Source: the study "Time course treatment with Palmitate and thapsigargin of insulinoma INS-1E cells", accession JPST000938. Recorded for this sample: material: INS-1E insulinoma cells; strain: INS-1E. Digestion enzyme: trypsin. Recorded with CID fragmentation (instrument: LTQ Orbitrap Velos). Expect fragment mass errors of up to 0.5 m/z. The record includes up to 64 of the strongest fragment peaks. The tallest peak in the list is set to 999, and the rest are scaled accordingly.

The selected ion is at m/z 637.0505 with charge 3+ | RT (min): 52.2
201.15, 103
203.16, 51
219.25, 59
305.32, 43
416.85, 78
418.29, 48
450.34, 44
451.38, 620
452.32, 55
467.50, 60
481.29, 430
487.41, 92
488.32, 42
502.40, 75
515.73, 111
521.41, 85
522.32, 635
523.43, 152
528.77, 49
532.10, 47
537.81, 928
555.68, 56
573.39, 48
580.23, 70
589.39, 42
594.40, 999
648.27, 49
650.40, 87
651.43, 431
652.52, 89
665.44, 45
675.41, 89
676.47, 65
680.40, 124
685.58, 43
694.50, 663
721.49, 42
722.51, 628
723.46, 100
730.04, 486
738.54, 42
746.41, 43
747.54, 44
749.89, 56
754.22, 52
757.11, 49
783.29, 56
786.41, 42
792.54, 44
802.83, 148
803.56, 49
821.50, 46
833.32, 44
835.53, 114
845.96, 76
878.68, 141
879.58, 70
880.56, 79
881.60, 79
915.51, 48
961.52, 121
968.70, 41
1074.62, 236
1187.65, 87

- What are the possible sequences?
  [iTRAQ8plex]-REIEELLAEAK[iTRAQ8plex]
Match probability: 90%

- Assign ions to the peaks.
  416.85 b4 2+, 418.29 y5 2+, 451.38 y1, 452.32 y1 M+1, 481.29 b5 2+, 522.32 y2, 523.43 y2 M+1, 537.81 b6 2+, 573.39 b2-NH3, 594.40 b7 2+, 651.43 y3, 652.52 y3 M+1, 675.41 a3, 694.50 b9 2+, 722.51 y4, 723.46 y4 M+1, 730.04 b10 2+, 835.53 y5, 961.52 b5, 1074.62 b6, 1187.65 b7

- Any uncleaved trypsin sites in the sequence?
  Missed after R1; count 1.

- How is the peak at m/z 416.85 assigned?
  What appears at m/z 416.85 is b4 2+, namely the first 4 residues (REIE), charge 2+.

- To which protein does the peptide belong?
  BTB/POZ domain-containing adapter for CUL3-mediated RhoA degradation protein 3 (Kctd10, Q7TPL3, Rattus norvegicus), residues 103 to 113.